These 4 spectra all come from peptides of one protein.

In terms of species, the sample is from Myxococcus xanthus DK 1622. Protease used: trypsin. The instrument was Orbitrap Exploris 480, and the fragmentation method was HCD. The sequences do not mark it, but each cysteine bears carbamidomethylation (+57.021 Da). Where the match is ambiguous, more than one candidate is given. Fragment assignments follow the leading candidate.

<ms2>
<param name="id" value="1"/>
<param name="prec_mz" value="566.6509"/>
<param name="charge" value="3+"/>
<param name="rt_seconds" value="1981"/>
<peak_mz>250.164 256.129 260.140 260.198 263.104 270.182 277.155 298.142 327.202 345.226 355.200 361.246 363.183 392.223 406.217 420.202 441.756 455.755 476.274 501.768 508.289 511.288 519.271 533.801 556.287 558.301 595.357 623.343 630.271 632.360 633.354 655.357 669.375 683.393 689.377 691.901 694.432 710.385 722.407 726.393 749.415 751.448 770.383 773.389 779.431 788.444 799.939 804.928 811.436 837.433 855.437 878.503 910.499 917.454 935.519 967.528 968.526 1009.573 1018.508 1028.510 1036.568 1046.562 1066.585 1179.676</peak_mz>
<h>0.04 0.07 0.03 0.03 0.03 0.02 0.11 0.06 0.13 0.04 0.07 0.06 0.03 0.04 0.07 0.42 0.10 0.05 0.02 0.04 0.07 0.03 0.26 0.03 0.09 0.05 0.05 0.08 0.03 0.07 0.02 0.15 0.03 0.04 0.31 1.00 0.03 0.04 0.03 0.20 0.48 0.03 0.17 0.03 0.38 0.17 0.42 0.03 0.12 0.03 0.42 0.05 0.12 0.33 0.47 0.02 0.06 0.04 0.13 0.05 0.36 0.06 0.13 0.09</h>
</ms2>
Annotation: y3 at 363.183 | y4 at 420.202 | y5 at 519.271 | y5++ at 260.140 | y6 at 632.360 | y7 at 689.377 | y8 at 788.444 | y13++ at 691.901 | y14++ at 749.415 | y15++ at 799.939 | b7 at 811.436 | b7++ at 406.217 | b8 at 910.499 | b8++ at 455.755 | b9 at 1009.573 | b10 at 1066.585 | b10++ at 533.801 | b11 at 1179.676 | y13-NH3++ at 683.393 | b3-H2O at 298.142 | int. VGL at 270.182 | int. GLVG at 327.202 | int. PERLV at 595.357
Match: VTDPERLVVGLVGMGR, probability 99%
Probable second peptide in the scan: LTFDFYGIR/2 at m/z 566.30, with y3 at 345.226 | y4 at 508.289 | y5 at 655.357 | y6 at 770.383 | y7 at 917.454

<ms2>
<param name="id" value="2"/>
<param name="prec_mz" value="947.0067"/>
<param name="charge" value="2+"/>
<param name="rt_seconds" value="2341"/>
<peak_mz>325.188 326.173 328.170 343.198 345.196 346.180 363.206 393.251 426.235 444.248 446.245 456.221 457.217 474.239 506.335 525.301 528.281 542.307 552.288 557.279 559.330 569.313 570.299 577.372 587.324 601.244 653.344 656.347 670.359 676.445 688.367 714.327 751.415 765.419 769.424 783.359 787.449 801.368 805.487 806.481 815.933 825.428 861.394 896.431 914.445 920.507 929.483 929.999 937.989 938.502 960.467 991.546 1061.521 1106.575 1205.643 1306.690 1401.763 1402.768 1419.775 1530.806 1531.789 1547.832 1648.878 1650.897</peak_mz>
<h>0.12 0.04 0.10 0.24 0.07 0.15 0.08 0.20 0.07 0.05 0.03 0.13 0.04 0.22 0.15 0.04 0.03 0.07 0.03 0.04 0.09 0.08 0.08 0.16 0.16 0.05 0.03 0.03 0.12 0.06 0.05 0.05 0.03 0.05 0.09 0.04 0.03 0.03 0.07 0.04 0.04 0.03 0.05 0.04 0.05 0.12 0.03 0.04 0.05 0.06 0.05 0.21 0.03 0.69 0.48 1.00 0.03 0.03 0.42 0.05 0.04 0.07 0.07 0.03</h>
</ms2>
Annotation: y3 at 393.251 | y4 at 506.335 | y5 at 577.372 | y6 at 676.445 | y7 at 805.487 | y8 at 920.507 | y9 at 991.546 | y10 at 1106.575 | y11 at 1205.643 | y12 at 1306.690 | y13 at 1419.775 | y14 at 1547.832 | y15 at 1648.878 | b3 at 346.180 | b4 at 474.239 | b5 at 587.324 | b6 at 688.367 | y13-H2O at 1401.763 | y14-NH3 at 1530.806 | y14-H2O++ at 765.419 | y15-H2O++ at 815.933 | b3-H2O at 328.170 | b5-H2O at 569.313 | b5-NH3 at 570.299 | b6-H2O at 670.359 | b7-H2O at 769.424 | a4 at 446.245 | a5 at 559.330 | precursor-NH3++ at 938.502 | int. LTQ-H2O at 325.188 | int. LTQ at 343.198 | int. TQLT at 444.248 | y13-H2O isotope at 1402.768
Match: MLTQLTVDADEVALFVK, probability 99%

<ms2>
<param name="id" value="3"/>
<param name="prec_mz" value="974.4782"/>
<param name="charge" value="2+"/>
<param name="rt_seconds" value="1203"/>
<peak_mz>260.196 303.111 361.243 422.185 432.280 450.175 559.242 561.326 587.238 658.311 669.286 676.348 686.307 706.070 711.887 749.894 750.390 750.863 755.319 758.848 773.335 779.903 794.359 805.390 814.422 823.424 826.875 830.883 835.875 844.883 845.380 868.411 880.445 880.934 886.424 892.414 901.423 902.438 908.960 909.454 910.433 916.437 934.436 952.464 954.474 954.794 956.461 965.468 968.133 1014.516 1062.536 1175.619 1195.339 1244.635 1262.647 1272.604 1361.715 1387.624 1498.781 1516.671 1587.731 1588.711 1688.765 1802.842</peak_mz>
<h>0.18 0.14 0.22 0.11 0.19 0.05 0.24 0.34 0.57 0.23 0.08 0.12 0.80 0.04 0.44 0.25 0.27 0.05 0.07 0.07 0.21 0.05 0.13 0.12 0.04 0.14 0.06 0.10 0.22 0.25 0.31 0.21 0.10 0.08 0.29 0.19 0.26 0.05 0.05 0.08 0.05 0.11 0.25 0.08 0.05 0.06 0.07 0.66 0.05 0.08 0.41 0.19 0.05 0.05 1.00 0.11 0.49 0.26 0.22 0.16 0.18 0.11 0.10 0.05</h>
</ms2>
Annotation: y2 at 260.196 | y3 at 361.243 | y4 at 432.280 | y5 at 561.326 | y6 at 676.348 | y7 at 805.390 | y8 at 934.436 | y9 at 1062.536 | y10 at 1175.619 | y11 at 1262.647 | y12 at 1361.715 | y13 at 1498.781 | y13++ at 749.894 | y14++ at 823.424 | y15++ at 880.445 | y16++ at 908.960 | b3 at 303.111 | b4 at 450.175 | b5 at 587.238 | b6 at 686.307 | b7 at 773.335 | b8 at 886.424 | b9 at 1014.516 | b11 at 1272.604 | b12 at 1387.624 | b13 at 1516.671 | b13++ at 758.848 | b14++ at 794.359 | b15 at 1688.765 | b15++ at 844.883 | b16++ at 901.423 | y8-H2O at 916.437 | y11-H2O at 1244.635 | y14-H2O++ at 814.422 | b6-NH3 at 669.286 | b7-H2O at 755.319 | b8-H2O at 868.411 | b15-H2O++ at 835.875 | b16-H2O++ at 892.414 | a4 at 422.185 | a5 at 559.242 | a6 at 658.311 | precursor-H2O++ at 965.468 | y13++ isotope at 750.390 | b15++ isotope at 845.380 | y16++ isotope at 909.454
Match: MGNFHVSIKEEDEATLK, probability 99%

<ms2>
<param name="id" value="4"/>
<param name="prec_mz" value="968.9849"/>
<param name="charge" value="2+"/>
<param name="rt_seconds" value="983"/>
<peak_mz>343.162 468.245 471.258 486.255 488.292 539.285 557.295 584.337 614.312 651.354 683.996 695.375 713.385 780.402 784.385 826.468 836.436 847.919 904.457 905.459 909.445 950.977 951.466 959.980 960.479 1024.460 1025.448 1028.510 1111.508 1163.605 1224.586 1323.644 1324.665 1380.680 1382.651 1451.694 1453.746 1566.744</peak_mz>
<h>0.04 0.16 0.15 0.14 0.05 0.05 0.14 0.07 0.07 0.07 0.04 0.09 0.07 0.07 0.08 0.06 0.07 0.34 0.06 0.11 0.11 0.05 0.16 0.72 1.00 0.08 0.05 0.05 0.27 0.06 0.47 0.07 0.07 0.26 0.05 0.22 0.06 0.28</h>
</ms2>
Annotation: y4 at 488.292 | y5 at 651.354 | y6 at 780.402 | y7 at 909.445 | y8 at 1024.460 | y9 at 1111.508 | y10 at 1224.586 | y11 at 1323.644 | y12 at 1380.680 | y13 at 1451.694 | y14 at 1566.744 | y15++ at 847.919 | y16++ at 904.457 | b4 at 486.255 | b5 at 557.295 | b6 at 614.312 | b7 at 713.385 | b8 at 826.468 | b10 at 1028.510 | b4-H2O at 468.245 | b5-H2O at 539.285 | b7-H2O at 695.375 | precursor-H2O++ at 959.980 | precursor-NH3++ at 960.479 | int. DAGV at 343.162
Match: ELKDAGVLSDEEYNAKR, probability 99%

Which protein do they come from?
Antifreeze protein (MXAN_5582, Q1D0V2).

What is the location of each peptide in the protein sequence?
MLTQLTVDADEVALFVK (37-53), VTDPERLVVGLVGMGR (134-149), MGNFHVSIKEEDEATLK (216-232), ELKDAGVLSDEEYNAKR (326-342).

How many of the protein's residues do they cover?
Sequence coverage is 19% (67 of 349 residues).